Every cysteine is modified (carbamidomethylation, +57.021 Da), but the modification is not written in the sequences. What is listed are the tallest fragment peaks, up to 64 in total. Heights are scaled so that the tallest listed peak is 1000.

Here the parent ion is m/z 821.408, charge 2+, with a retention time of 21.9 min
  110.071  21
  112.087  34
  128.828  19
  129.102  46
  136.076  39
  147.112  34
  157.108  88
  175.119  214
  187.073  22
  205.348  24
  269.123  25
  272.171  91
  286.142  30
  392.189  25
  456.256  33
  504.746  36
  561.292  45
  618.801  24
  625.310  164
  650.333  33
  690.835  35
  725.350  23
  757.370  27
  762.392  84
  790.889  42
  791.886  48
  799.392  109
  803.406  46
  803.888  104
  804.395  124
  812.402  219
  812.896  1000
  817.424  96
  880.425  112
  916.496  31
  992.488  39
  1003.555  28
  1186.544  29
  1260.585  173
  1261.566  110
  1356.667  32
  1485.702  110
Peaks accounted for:
175.119,y1
762.392,y6
992.488,y8
1186.544,y10
1356.667,y12
1485.702,y13
456.256,b4
650.333,b6
880.425,b8
504.746,b9²⁺
561.292,b10²⁺
625.310,b11²⁺
690.835,b12²⁺
157.108,y1-H2O
269.123,b2-NH3
725.350,b13-H2O²⁺
812.402,p-H2O²⁺
812.896,p-NH3²⁺
110.071,imm(H)
112.087,imm(R-NH3)
Rank 1: REVAGHTEQLQMSR [99%]
Modified residues: none | Chemical formula: C66H112N24O23S | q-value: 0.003 | Protein match: Keratin, type I cytoskeletal 19 (KRT19, P08727) | Measured neutral mass: 1640.801 Da | Cleavage: one end was not made by the enzyme

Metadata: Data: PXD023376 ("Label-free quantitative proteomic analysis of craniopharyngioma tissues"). Taxonomy: Homo sapiens. Recorded for this sample: material: tumor tissue; clinical group: papillary craniopharyngioma. Peptides were produced with trypsin as the protease. Acquisition details: instrument Q Exactive Plus, fragmentation HCD.